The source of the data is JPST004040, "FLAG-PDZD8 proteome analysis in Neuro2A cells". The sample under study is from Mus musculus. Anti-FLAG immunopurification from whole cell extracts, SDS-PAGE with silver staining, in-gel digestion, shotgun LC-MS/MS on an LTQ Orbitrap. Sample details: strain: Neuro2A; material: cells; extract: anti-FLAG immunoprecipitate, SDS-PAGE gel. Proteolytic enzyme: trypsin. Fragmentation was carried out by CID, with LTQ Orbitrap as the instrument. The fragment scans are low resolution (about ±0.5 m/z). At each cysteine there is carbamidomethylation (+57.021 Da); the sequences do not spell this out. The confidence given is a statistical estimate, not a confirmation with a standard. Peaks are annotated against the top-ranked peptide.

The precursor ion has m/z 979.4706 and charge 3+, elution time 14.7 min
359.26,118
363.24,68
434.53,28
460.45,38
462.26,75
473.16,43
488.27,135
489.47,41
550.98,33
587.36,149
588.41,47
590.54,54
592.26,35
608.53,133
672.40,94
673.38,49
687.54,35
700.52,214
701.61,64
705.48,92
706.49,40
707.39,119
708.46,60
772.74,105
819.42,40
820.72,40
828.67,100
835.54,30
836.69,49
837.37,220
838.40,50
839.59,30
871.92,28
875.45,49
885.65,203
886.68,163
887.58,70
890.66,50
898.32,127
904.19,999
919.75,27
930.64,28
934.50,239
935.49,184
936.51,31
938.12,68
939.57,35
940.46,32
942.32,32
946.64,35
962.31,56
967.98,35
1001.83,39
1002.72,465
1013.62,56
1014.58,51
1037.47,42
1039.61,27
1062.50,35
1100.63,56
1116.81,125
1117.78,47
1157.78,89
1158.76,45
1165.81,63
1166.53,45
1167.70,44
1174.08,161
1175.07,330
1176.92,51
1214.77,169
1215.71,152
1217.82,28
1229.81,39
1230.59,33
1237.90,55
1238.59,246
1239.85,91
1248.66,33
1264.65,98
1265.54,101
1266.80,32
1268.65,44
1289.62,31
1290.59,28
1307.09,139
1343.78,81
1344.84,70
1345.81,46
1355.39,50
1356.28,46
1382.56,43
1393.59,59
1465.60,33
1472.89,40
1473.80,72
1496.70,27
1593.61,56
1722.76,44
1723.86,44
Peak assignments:
m/z 359.26: y(3)
m/z 462.26: b(4)
m/z 488.27: y(4)
m/z 489.47: y(4) M+1
m/z 587.36: y(5)
m/z 588.41: y(5) M+1
m/z 590.54: b(5)
m/z 672.40: y(13)²⁺
m/z 700.52: y(6)
m/z 701.61: y(6) M+1
m/z 705.48: b(6)
m/z 706.49: b(6) M+1
m/z 772.74: y(15)²⁺
m/z 819.42: b(7)
m/z 828.67: y(7)
m/z 837.37: y(16)²⁺
m/z 885.65: y(8)
m/z 904.19: y(26)³⁺
m/z 934.50: b(8)
m/z 935.49: b(8) M+1
m/z 938.12: y(18)²⁺
m/z 1013.62: y(9)
m/z 1062.50: b(10)
m/z 1100.63: y(10)
m/z 1116.81: y(22)²⁺
m/z 1157.78: y(11)
m/z 1158.76: y(11) M+1
m/z 1174.08: y(23)²⁺
m/z 1175.07: b(23)²⁺
m/z 1214.77: y(12)
m/z 1215.71: y(12) M+1
m/z 1264.65: b(12)
m/z 1289.62: b(25)²⁺
m/z 1307.09: y(25)²⁺
m/z 1343.78: y(13)
m/z 1344.84: y(13) M+1
m/z 1355.39: y(26)²⁺
m/z 1393.59: b(13)
m/z 1472.89: y(14)
m/z 1722.76: b(16)
m/z 1723.86: b(16) M+1
Rank 1: LNPHKDNDGASDEAEEGGSQGKLVEALR [99%]
Mods: none; Elemental formula: C120H194N38O48; Precursor mass error: -0.3 ppm; Share of listed intensity explained: 59%; Cleavages seen: 22 of 27; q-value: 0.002; Source protein: Protein phosphatase 1B (Ppm1b, Q99NF7); Position in protein: 370-397; Species: Mus musculus; Measured neutral mass: 2935.390 Da; Order not shown by the fragments: L1-N2, G9-A10, S11-D12, A26-R28